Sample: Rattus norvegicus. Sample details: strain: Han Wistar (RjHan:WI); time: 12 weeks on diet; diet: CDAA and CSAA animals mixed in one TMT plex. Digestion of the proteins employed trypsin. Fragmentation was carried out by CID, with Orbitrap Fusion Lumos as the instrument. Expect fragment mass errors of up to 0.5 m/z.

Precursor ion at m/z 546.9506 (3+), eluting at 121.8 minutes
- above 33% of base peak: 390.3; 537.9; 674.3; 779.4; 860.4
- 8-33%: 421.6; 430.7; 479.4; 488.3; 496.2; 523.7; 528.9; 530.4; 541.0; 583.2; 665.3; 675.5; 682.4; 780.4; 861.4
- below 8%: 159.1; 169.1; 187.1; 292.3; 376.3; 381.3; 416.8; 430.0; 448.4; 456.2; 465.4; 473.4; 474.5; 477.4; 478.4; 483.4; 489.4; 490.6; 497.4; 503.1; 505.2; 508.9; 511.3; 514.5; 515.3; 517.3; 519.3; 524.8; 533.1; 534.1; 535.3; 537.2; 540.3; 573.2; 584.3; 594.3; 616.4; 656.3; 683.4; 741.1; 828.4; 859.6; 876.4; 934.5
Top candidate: [+229.1629]-LDDTWPVSPHSR
Probability: 0.99
Other candidates: none in contention
Mods: a TMT 6/10/11-plex tag on the N-terminus; Formula: C70[13C]4H112N19[15N]O22; Error: -4.0 ppm; Explained intensity: 64%; Bond coverage: 6 of 11; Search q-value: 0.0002; Taxon: Rattus norvegicus; Precursor neutral mass: 1637.830 Da; Residues the ladder does not order: L1-D3, P9-R12
Fragment matches:
- 159.1: immonium W
- 390.3: y7²⁺
- 430.7: b5²⁺
- 479.4: b6²⁺
- 483.4: y8²⁺
- 496.2: y4
- 497.4: y4 iso1
- 528.9: b7²⁺
- 541.0: prec-H2O³⁺
- 573.2: b3
- 583.2: y5
- 584.3: y5 iso1
- 656.3: b4-H2O
- 665.3: y6-NH3
- 674.3: b4
- 675.5: b4 iso1
- 682.4: y6
- 683.4: y6 iso1
- 779.4: y7
- 780.4: y7 iso1
- 860.4: b5
- 861.4: b5 iso1